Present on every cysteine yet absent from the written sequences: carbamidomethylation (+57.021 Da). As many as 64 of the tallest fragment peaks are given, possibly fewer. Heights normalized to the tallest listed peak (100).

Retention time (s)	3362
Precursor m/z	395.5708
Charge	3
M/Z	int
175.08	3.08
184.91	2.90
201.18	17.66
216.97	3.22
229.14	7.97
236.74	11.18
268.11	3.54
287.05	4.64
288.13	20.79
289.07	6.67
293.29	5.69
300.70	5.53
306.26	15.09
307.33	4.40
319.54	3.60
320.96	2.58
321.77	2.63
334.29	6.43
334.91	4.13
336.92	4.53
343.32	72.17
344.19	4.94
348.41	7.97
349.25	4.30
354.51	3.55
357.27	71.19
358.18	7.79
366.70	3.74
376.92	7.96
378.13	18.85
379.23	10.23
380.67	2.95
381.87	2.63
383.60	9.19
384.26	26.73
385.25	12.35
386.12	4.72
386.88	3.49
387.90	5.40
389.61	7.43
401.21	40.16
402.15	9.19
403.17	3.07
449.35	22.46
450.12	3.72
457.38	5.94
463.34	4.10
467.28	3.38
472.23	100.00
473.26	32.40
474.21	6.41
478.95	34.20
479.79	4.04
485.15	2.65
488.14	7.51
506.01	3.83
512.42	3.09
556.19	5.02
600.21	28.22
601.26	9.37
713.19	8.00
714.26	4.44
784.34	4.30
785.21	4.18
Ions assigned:
y1 +R	175.08
y5	600.21
y5++	300.70
b5++ or y4++	236.74
y6++ or b7++	357.27
y7++ or b8++	401.21
y4 or b5	472.23
y6 or b7	713.19
y5 isotope	601.26
Putative peptide: VALTSLQSLPR
Reliability: toss-up, 45%
Alternatives: QEKLTLSPLR [long shot, 15%]
Another sequence also explains some of the peaks.
Observed mass: 1183.691 Da

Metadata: Enzyme: trypsin. Fragmentation was carried out by CID. MS2 resolution: low (0.5 m/z tolerance).